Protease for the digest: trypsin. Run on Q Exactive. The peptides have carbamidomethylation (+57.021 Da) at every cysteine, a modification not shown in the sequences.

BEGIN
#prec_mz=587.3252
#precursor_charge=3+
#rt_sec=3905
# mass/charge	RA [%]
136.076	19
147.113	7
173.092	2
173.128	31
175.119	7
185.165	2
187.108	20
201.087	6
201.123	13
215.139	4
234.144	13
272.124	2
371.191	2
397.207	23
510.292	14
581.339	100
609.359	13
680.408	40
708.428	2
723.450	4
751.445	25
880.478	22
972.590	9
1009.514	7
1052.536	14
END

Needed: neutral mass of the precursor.
Take the m/z, subtract 1.00728, multiply what remains by 3, and you get 1758.954 Da.

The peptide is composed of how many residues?
16 residues.

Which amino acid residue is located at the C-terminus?
K, lysine.

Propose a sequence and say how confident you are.
- RIPVDVAEGDVVIYSK 0.99

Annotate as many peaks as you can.
581.339: b5 | 680.408: b6 | 751.445: b7 | 397.207: y3 | 880.478: precursor²⁺ | 136.076: Imm-Y | 1052.536: b10 | 510.292: y4 | 234.144: y2 | 609.359: y5 | 175.119: b3-H2O²⁺ | 147.113: y1 | 1009.514: y9 | 201.087: int. AE | 723.450: a7 | 173.092: int. AE-CO | 708.428: y6 | 371.191: int. GDVV | 272.124: int. GDV

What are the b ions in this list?
b5, b6, b7 and b10.

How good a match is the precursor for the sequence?
The calculated value is m/z 587.3245, and the resulting error is +1.2 ppm.

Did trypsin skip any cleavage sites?
1, C-terminal to R1.